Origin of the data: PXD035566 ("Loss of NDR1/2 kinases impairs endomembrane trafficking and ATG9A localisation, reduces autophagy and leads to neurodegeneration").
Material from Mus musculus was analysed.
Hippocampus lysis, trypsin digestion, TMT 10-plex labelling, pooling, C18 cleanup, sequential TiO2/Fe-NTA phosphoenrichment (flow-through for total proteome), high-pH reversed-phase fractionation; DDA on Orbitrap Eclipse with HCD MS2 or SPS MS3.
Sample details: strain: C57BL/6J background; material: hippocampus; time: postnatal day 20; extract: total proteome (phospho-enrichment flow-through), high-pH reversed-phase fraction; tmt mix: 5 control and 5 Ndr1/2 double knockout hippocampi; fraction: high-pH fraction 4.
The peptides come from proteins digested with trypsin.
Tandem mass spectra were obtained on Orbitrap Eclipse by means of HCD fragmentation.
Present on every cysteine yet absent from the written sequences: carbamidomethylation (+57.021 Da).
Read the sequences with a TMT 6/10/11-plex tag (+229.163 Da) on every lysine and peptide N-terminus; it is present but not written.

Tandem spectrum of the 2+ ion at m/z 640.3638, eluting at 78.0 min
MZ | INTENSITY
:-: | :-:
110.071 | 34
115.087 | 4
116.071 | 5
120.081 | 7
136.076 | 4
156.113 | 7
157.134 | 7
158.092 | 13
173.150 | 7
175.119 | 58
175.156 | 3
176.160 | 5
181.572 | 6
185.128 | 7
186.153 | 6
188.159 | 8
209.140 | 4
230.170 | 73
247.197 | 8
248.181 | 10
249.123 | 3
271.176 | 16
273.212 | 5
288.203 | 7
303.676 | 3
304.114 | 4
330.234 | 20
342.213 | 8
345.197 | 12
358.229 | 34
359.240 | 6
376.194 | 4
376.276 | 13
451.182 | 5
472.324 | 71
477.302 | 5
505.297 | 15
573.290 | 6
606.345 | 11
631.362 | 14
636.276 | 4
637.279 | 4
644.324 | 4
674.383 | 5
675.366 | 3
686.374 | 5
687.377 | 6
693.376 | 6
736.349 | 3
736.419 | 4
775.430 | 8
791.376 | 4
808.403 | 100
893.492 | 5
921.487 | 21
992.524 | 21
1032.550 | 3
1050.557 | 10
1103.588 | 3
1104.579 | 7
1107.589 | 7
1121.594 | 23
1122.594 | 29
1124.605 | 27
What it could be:
1) QFTSDIALR, probability 99%
Modifications: only the fixed ones; Calculated mass: 1278.7135 Da; Explained intensity: 66%; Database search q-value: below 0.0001; Taxon: Mus musculus; Measured neutral mass: 1278.713 Da; Order not shown by the fragments: none
Ions assigned: {"imm F": 120.081, "int. IA-CO": 157.134, "y_1-NH3": 158.092, "y_1": 175.119, "int. IA": 185.128, "tag ion": 230.170, "int. FT": 249.123, "y_2-NH3": 271.176, "y_2": 288.203, "int. TSD": 304.114, "a_1": 330.234, "y_3-NH3": 342.213, "b_1": 358.229, "y_3": 359.240, "int. FTSD": 451.182, "y_4": 472.324, "a_2": 477.302, "b_2": 505.297, "b_3": 606.345, "p-H2O^2": 631.362, "y_6": 674.383, "b_4-H2O": 675.366, "b_4": 693.376, "y_7": 775.430, "b_5-NH3": 791.376, "b_5": 808.403, "a_6": 893.492, "b_6": 921.487, "b_7": 992.524}
Apparently also in the isolation window: DPMLLSGTHVMEGSGR (3+, m/z 639.32): y_4 376.194, b_3 573.290, y_6 636.276, b_4 686.374